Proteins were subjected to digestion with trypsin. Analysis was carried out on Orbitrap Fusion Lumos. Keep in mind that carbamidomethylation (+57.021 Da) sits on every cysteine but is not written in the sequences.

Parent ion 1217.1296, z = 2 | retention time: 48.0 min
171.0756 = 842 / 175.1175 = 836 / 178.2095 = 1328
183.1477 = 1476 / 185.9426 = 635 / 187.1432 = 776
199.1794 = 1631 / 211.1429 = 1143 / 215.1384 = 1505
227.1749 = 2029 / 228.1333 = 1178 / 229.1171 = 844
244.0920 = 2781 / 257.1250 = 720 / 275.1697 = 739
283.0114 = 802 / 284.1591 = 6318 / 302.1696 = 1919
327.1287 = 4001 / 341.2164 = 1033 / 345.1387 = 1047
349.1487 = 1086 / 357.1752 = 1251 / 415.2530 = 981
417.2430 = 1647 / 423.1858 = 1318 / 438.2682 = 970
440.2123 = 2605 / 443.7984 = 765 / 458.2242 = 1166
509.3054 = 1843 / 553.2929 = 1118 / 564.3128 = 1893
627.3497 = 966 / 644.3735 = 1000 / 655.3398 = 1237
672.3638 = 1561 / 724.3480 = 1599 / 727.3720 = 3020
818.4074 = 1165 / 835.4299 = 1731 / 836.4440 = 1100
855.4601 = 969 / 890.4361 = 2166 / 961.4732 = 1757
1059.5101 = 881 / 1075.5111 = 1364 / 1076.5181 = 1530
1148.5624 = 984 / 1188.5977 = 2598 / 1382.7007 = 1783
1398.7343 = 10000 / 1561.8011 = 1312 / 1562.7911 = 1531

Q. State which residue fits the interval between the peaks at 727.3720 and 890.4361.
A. The residue matching the gap of 163.0641 is tyrosine (Y), residue mass 163.0633.

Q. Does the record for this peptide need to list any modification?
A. No, none.

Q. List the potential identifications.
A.
#1 STLINETLYPILNAYYFNGVK	0.99

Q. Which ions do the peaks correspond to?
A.
mz,ion
417.2430,y4
564.3128,y5
727.3720,y6
890.4361,y7
961.4732,y8
1075.5111,y9
1188.5977,y10
1398.7343,y12
1561.8011,y13
302.1696,b3
415.2530,b4
171.0756,b2-H2O
284.1591,b3-H2O
183.1477,PI-CO internal
187.1432,TL-CO internal
199.1794,LI-CO internal
211.1429,PI internal
215.1384,TL internal
227.1749,LI internal
228.1333,IN internal
244.0920,NE internal
327.1287,NET-H2O internal
341.2164,LIN internal
345.1387,NET internal
349.1487,NAY internal
357.1752,INE internal
438.2682,PILN internal
458.2242,INET internal
509.3054,PILNA internal
672.3638,PILNAY internal
1076.5181,y9 isotope
1562.7911,y13 isotope